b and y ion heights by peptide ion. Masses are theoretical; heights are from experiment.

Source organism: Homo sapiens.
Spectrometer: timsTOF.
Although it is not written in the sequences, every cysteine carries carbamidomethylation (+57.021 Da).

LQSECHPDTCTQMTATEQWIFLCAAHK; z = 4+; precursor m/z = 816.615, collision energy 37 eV
242.1499 61 b2
284.1717 31 y2
350.1840 49 y6^2
426.2459 96 y4
480.2602 42 y8^2
484.2005 63 b8^2
573.2999 51 y9^2
586.2766 72 y5
637.3292 72 y10^2
699.3607 27 y6
701.8505 41 y11^2
729.2928 44 b12^2
755.3141 31 b6
787.8928 11 y13^2
845.3369 59 b14^2
846.4291 66 y7
852.3669 39 b7
880.8555 53 b15^2
903.9370 48 y15^2
931.3793 48 b16^2
959.5131 53 y8
967.9662 64 y16^2
1018.4901 100 y17^2
1059.9299 50 b18^2
1145.5924 39 y9
1149.0292 81 y19^2
1152.9696 53 b19^2
1329.5198 16 b11

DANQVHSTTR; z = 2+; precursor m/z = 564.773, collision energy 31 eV
377.2143 100 y3
429.1729 63 b4
464.2463 58 y4
528.2413 59 b5
601.3052 100 y5
665.3002 57 b6
700.3737 65 y6
828.4323 34 y7
942.4752 38 y8

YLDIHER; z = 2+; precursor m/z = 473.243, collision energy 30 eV
277.1547 12 b2
304.1616 9 y2
392.1816 21 b3
441.2205 59 y3
505.2657 10 b4
554.3045 58 y4
642.3246 3 b5
669.3315 100 y5
771.3672 14 b6
782.4155 73 y6

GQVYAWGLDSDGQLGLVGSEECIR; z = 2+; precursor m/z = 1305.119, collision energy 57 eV
577.2762 44 y4
705.3355 100 b6
850.3723 38 y7
949.4407 11 y8
1232.6304 87 y11

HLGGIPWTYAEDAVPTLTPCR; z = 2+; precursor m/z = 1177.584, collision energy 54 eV
365.1932 90 b4
432.2024 91 y3
478.2773 91 b5
575.3300 80 b6
761.4093 69 b7
844.4346 100 y7
1014.5401 60 y9
1025.5204 15 b9
1340.6270 61 b12

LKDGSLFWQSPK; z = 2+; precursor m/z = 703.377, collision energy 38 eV
244.1656 59 y2
331.1976 36 y3
357.2133 100 b3
459.2562 45 y4
501.2667 90 b5
645.3355 85 y5
761.4192 10 b7
792.4039 49 y6
905.4880 99 y7
947.4985 49 b8
992.5200 57 y8
1049.5415 60 y9
1164.5684 61 y10

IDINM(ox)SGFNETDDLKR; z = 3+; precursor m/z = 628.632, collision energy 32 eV
303.2139 52 y2
342.2024 35 b3
374.2034 63 y6^2
416.2980 47 y3
495.7462 5 y8^2
531.3250 26 y4
569.2804 54 y9^2
597.7911 64 y10^2
603.2807 42 b5
641.3071 45 y11^2
646.3519 74 y5
690.3127 24 b6
714.8248 50 y12^2
747.3342 34 b7
747.3995 51 y6
771.8463 100 y13^2
828.3883 23 y14^2
876.4421 37 y7
885.9018 31 y15^2
990.4850 83 y8
1194.5750 35 y10

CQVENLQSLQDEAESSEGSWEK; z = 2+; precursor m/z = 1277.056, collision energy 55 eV
549.2667 100 y4
744.3345 91 b6
822.3628 38 y7
872.3931 14 b7
909.3948 46 y8
959.4251 84 b8

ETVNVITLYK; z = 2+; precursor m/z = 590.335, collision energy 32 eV
231.0975 51 b2
310.1761 68 y2
423.2602 59 y3
524.3079 86 y4
543.2773 8 b5
637.3920 91 y5
736.4603 85 y6
850.5033 100 y7
949.5717 60 y8
1050.6194 21 y9